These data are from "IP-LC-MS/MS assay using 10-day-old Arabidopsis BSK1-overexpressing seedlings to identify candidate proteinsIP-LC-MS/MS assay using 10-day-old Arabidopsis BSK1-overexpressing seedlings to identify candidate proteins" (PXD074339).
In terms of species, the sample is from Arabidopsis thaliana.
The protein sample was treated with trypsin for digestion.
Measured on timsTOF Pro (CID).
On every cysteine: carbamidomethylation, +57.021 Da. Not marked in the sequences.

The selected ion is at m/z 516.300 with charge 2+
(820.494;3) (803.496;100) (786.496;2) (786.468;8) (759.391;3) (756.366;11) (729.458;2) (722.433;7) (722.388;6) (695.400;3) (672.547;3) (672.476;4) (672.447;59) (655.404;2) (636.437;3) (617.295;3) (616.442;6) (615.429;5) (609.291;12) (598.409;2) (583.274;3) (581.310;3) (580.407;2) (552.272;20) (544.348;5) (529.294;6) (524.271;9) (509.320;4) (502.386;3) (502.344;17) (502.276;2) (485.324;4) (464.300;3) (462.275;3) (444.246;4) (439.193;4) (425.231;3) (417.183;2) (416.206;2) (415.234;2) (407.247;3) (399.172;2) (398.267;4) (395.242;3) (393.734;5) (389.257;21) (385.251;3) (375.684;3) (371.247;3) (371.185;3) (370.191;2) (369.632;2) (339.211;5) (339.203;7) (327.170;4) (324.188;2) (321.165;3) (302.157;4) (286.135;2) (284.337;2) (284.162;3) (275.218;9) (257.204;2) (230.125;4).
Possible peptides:
  DIMGLLNKK, 99%
Modifications: none | Neutral mass: 1030.585 Da | Specificity: one end was not made by the enzyme
Fragment assignments:
257.204 y2-H2O
302.157 IMG internal
371.247 y3-H2O
389.257 y3
393.734 y7-NH3 2+
399.172 b4-H2O
417.183 b4
502.344 y4
598.409 y5-NH3
615.429 y5
672.447 y6
786.468 y7-NH3
803.496 y7